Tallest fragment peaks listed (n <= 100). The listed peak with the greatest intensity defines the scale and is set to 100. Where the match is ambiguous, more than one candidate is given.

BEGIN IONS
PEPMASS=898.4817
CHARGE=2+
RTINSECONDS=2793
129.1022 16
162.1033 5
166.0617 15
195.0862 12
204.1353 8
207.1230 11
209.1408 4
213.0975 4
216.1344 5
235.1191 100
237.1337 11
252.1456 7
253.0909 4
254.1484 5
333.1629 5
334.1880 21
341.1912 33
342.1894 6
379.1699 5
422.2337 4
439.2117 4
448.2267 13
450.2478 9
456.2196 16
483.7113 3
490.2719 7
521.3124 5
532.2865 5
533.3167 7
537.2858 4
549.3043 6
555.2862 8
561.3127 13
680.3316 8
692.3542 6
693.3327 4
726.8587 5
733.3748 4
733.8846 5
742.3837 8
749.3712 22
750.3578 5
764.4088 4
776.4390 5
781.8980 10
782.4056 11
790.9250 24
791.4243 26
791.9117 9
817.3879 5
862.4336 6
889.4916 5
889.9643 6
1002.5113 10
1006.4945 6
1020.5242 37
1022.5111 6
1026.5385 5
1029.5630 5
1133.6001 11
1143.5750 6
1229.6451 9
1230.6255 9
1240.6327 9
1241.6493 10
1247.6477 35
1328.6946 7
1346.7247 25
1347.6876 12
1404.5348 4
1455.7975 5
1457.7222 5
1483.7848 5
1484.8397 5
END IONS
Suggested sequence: SKPHVNIGTIGHVDHGK, probability 99%
Modified residues: none; Molecular formula: C78H126N26O23; Precursor mass error: -0.0 ppm; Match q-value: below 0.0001; Source protein: Elongation factor Tu (tuf, Q04N79)
Explained peaks: 204.1353: y2, 341.1912: y3, 456.2196: y4, 555.2862: y5, 692.3542: y6, 749.3712: y7, 1020.5242: y10, 1133.6001: y11, 1247.6477: y12, 1346.7247: y13, 1483.7848: y14, 742.3837: y14++, 790.9250: y15++, 216.1344: b2, 450.2478: b4, 549.3043: b5, 776.4390: b7, 1455.7975: b14, 129.1022: y1-H2O, 537.2858: y5-H2O, 1002.5113: y10-H2O, 1229.6451: y12-H2O, 1230.6255: y12-NH3, 1328.6946: y13-H2O, 733.3748: y14-H2O++, 733.8846: y14-NH3++, 781.8980: y15-H2O++, 782.4056: y15-NH3++, 532.2865: b5-NH3, 889.4916: precursor-H2O++, 889.9643: precursor-NH3++, 195.0862: internal-GH, 207.1230: internal-PH-CO, 209.1408: internal-HV-CO, 235.1191: internal-PH, 237.1337: internal-HV, 334.1880: internal-PHV, 561.3127: internal-PHVNI, 791.4243: y15++ M+1

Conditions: The study covers Streptococcus pneumoniae TIGR4 and Streptococcus pneumoniae D39. The proteins had been digested by trypsin. Recorded on Q Exactive HF.